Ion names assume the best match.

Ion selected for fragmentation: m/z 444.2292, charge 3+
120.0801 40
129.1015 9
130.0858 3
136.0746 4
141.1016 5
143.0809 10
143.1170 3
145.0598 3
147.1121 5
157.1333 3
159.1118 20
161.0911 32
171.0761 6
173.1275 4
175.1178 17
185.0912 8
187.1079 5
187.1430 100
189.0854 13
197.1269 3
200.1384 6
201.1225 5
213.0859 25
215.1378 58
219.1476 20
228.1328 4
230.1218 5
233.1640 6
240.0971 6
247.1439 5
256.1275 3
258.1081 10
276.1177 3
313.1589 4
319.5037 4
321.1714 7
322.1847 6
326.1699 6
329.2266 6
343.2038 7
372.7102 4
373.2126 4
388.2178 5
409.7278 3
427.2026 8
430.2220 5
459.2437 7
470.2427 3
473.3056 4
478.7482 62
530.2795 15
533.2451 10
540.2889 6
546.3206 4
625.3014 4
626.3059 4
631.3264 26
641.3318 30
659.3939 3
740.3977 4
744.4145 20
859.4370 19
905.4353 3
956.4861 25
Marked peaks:
| m/z | ion |
|---|---|
| 175.1178 | y1 +R |
| 322.1847 | y2 +F |
| 459.2437 | y3 +H |
| 530.2795 | y4 +A |
| 631.3264 | y5 +T |
| 744.4145 | y6 +L |
| 372.7102 | y6(2+) |
| 859.4370 | y7 +D |
| 430.2220 | y7(2+) |
| 956.4861 | y8 +P |
| 478.7482 | y8(2+) |
| 189.0854 | b2 +TS |
| 276.1177 | b3 +S |
| 171.0761 | b2-H2O |
| 258.1081 | b3-H2O |
| 161.0911 | a2 |
| 159.1118 | int SV-CO |
| 185.0912 | int PD-CO |
| 187.1079 | int SV |
| 187.1430 | int LT-CO |
| 197.1269 | int VP |
| 213.0859 | int PD |
| 215.1378 | int LT |
| 326.1699 | int PDL |
| 120.0801 | F immonium |
Best hit: TSSVPDLTAHFR - firm
Calculated mass: 1329.6677 Da
Intensity explained: 70%
Cleavages seen: 10 of 11
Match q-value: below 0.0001
Observed mass: 1329.666 Da
Stretches of unproven order: T1-S2

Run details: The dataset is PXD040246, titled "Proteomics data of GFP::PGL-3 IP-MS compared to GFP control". The sample derives from Caenorhabditis elegans. The sample: material: embryos; treatment: heat stress (26 °C); extract: GFP-Trap immunoprecipitation. Digestion was done with trypsin. Data were collected with HCD fragmentation on Orbitrap Exploris 480.